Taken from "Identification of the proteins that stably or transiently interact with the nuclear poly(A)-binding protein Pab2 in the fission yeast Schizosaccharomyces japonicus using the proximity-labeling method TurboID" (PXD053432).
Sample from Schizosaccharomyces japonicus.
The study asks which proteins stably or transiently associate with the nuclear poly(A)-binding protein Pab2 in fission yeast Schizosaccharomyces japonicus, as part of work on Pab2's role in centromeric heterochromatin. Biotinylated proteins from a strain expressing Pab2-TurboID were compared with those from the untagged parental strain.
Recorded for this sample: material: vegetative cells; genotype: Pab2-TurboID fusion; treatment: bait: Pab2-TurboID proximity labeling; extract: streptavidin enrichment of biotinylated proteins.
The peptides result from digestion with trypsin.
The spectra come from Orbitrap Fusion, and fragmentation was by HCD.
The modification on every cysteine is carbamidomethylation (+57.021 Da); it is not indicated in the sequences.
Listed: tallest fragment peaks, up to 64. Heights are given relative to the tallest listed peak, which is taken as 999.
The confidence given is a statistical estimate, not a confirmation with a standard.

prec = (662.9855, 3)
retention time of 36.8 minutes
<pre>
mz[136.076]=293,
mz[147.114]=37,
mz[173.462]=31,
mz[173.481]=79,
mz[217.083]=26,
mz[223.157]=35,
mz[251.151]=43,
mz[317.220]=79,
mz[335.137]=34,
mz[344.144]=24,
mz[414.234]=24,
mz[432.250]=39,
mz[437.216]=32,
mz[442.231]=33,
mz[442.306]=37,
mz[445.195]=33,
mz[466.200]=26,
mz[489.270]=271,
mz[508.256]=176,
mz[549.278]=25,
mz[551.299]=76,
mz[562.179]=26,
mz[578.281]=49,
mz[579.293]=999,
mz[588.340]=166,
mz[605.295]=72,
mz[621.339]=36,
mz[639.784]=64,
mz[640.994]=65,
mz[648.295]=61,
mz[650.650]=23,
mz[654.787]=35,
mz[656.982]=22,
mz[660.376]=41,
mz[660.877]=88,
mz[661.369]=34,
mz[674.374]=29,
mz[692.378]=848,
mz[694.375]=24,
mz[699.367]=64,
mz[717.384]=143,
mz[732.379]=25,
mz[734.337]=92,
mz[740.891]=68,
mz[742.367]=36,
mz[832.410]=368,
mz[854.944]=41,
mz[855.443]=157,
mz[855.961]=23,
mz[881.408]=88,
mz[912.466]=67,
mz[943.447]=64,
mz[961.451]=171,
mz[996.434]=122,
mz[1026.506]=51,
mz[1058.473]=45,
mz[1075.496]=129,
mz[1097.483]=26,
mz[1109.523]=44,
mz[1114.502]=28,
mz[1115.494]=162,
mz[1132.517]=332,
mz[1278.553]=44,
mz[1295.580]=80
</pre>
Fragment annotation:
- 147.114: y1
- 317.220: y3
- 432.250: y4
- 489.270: y5
- 588.340: y6
- 717.384: y7
- 832.410: y8
- 961.451: y9
- 1075.496: y10
- 1132.517: y11
- 1295.580: y12
- 648.295: y12^2
- 251.151: b2
- 437.216: b4
- 508.256: b5
- 579.293: b6
- 692.378: b7
- 855.443: b8
- 912.466: b9
- 1026.506: b10
- 578.281: b11^2
- 414.234: y4-H2O
- 699.367: y7-H2O
- 943.447: y9-H2O
- 1058.473: y10-NH3
- 1114.502: y11-H2O
- 1115.494: y11-NH3
- 1278.553: y12-NH3
- 639.784: y12-NH3^2
- 674.374: b7-H2O
- 223.157: a2
- 551.299: a6
- 656.982: p-H2O^3
- 335.137: internal-YGN
- 136.076: immonium Y
Sequence: HIDAAAIYGNEDEVGDGIK
Confidence: 99%
Lower-ranked matches: none in contention
Mods: none | Calculated monoisotopic mass: 1985.9330 Da | Error: +0.8 ppm | Share of listed intensity explained: 80% | Cleavages seen: 15 of 18 | Source protein: Glucose 1-dehydrogenase (SJAG_02010, B6JZH0) | Measured neutral mass: 1985.935 Da
Likely interfering peptide: TDLDFESVDER, 2+, precursor 663.30. Ions: b2 217.083, b4 445.195, y5 605.295, y6 734.337, y7 881.408, y8 996.434, y9 1109.523